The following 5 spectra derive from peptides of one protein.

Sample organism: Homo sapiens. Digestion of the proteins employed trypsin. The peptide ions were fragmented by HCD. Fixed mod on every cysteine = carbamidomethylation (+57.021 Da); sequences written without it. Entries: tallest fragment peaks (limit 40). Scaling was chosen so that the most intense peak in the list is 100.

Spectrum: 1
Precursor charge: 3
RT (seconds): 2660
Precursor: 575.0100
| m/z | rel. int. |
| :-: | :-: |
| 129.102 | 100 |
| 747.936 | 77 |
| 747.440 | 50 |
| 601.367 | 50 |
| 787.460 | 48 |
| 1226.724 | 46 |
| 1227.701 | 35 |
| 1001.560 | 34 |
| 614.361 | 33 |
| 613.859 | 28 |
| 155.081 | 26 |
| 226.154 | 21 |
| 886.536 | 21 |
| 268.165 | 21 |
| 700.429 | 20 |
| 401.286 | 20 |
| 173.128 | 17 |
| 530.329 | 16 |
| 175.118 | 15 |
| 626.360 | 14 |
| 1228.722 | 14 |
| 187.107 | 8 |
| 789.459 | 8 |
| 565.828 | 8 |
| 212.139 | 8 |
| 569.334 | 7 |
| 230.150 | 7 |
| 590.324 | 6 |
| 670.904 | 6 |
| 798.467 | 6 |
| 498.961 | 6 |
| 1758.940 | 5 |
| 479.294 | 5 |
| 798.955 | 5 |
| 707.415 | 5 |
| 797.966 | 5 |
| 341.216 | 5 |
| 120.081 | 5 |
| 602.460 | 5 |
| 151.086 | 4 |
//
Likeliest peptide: KTPGLPKDVSVAELLR [very likely, 90%]
Matched peaks: 175.118 [y1], 401.286 [y3], 530.329 [y4], 601.367 [y5], 700.429 [y6], 787.460 [y7], 886.536 [y8], 1001.560 [y9], 1226.724 [y11], 613.859 [y11++], 747.440 [y14++], 797.966 [y15++], 230.150 [b2], 789.459 [y15-NH3++], 212.139 [b2-H2O], 479.294 [b5-H2O], 569.334 [precursor-NH3+++], 155.081 [internal-PG], 187.107 [internal-VS], 226.154 [internal-PK], 268.165 [internal-PGL], 614.361 [y11++ isotope], 747.936 [y14++ isotope], 798.467 [y15++ isotope]

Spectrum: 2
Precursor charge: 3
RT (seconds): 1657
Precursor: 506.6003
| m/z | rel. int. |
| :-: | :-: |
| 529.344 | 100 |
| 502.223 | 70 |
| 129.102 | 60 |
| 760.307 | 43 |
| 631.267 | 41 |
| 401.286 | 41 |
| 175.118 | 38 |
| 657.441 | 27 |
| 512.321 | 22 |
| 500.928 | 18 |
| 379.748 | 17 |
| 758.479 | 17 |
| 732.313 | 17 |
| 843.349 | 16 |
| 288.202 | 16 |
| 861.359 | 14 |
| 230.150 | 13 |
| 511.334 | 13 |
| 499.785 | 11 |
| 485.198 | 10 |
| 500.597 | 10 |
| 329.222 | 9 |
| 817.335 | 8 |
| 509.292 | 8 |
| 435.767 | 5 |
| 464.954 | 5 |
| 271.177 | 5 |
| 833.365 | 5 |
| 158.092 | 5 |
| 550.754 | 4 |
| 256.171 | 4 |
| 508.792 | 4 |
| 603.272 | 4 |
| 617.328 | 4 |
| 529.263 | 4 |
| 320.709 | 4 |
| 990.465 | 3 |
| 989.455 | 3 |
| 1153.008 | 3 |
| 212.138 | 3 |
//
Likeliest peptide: RETDEETKQILR [near certain, 99%]
Matched peaks: 175.118 [y1], 288.202 [y2], 401.286 [y3], 529.344 [y4], 657.441 [y5], 329.222 [y5++], 758.479 [y6], 379.748 [y6++], 508.792 [y8++], 502.223 [b4], 631.267 [b5], 760.307 [b6], 861.359 [b7], 989.455 [b8], 158.092 [y1-NH3], 271.177 [y2-NH3], 511.334 [y4-H2O], 512.321 [y4-NH3], 320.709 [y5-NH3++], 499.785 [y8-H2O++], 485.198 [b4-NH3], 843.349 [b7-H2O], 550.754 [b9-NH3++], 603.272 [a5], 732.313 [a6], 833.365 [a7], 500.597 [precursor-H2O+++], 500.928 [precursor-NH3+++], 212.138 [internal-TK-H2O], 230.150 [internal-TK], 990.465 [b8 isotope]

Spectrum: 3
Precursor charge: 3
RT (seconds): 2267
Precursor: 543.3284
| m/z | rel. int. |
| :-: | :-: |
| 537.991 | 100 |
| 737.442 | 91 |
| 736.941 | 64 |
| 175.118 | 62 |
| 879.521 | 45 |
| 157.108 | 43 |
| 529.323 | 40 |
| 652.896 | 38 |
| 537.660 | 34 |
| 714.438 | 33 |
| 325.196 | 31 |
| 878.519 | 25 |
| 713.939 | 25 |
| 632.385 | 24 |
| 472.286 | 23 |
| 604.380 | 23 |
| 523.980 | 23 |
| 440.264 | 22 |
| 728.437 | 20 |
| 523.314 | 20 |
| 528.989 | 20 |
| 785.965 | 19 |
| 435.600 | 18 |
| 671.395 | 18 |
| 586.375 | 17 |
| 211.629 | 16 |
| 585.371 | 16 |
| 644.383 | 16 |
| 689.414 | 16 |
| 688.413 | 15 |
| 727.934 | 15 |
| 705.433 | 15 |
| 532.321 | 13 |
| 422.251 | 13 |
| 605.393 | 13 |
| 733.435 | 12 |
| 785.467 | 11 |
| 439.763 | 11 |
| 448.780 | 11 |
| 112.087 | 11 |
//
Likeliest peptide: RPAPPLTPGRLPSIR [near certain, 99%]
Matched peaks: 175.118 [y1], 472.286 [y4], 585.371 [y5], 325.196 [b3], 422.251 [b4], 211.629 [b4++], 632.385 [b6], 733.435 [b7], 157.108 [y1-H2O], 878.519 [y8-NH3], 439.763 [y8-NH3++], 112.087 [imm. R-NH3]

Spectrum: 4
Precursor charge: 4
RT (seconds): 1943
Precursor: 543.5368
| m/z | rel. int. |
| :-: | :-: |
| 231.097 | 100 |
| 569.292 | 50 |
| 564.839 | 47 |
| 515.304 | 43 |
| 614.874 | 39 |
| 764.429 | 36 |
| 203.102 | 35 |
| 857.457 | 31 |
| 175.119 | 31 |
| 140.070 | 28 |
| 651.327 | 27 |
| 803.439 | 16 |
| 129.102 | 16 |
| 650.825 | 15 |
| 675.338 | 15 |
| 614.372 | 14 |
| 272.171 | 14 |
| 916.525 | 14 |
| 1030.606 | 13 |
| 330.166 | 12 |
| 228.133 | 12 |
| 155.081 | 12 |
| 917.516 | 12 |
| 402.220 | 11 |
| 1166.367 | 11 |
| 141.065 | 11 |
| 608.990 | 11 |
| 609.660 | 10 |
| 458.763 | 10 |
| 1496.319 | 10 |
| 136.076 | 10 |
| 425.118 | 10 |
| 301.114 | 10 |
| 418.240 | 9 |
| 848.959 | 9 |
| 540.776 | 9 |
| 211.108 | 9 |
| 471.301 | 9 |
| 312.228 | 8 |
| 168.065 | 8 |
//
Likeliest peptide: TEVQGEDGQVVLIKQEKDR [near certain, 99%]
Matched peaks: 175.119 [y1], 418.240 [y3], 675.338 [y5], 803.439 [y6], 402.220 [y6++], 916.525 [y7], 458.763 [y7++], 515.304 [y8++], 564.839 [y9++], 614.372 [y10++], 764.429 [y13++], 857.457 [y15++], 231.097 [b2], 330.166 [b3], 203.102 [a2], 228.133 [internal-VQ], 301.114 [internal-DGQ], 312.228 [internal-VVL]

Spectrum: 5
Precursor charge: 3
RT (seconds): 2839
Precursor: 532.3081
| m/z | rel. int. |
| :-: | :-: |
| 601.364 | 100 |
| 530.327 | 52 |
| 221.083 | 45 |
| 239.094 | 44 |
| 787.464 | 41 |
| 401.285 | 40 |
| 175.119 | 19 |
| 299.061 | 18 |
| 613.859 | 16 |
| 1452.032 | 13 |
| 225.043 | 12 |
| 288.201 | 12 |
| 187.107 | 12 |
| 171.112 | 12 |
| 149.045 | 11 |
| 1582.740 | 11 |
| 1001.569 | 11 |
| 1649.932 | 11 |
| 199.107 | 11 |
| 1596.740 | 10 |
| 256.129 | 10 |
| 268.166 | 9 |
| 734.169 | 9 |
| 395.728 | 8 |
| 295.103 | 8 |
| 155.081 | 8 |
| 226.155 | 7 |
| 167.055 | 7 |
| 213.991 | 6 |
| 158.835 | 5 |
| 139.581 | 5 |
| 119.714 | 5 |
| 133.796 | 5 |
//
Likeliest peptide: TPGLPKDVSVAELLR [near certain, 99%]
Matched peaks: 175.119 [y1], 288.201 [y2], 401.285 [y3], 530.327 [y4], 601.364 [y5], 787.464 [y7], 1001.569 [y9], 613.859 [y11++], 199.107 [b2], 256.129 [b3], 395.728 [b8-H2O++], 171.112 [a2], 155.081 [internal-PG], 187.107 [internal-VS], 226.155 [internal-PK], 268.166 [internal-PGL]

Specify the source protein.
DNA-directed RNA polymerase III subunit RPC4 (POLR3D, P05423).

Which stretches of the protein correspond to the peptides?
RPAPPLTPGRLPSIR (30-44), RETDEETKQILR (145-156), KTPGLPKDVSVAELLR (241-256), TPGLPKDVSVAELLR (242-256), TEVQGEDGQVVLIKQEKDR (289-307).

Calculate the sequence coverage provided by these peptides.
Together they cover 62 out of 398 residues (16%).